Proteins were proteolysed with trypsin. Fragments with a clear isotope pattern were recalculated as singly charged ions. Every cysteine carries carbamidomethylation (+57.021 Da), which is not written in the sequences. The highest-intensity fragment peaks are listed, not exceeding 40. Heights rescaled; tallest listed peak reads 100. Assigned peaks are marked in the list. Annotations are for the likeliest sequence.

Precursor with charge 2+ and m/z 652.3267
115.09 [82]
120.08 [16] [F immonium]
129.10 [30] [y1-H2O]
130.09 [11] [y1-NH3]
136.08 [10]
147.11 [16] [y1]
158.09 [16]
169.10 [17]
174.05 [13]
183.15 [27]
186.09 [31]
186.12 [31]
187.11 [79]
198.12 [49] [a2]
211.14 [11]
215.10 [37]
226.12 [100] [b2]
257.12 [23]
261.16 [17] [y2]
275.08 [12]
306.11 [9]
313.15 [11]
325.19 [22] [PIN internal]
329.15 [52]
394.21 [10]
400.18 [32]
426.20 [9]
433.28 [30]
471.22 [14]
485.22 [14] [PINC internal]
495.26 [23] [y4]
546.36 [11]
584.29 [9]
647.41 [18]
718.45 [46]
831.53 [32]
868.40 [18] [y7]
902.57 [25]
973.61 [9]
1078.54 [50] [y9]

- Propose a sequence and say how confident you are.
  PQPINCVSFNK 0.99

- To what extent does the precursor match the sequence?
  m/z (calc) = 652.3268; error = -0.2 ppm.

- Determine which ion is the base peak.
  m/z 226.12 is assigned as b2, that is, the first 2 residues (PQ), charge 1+.

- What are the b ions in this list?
  b2.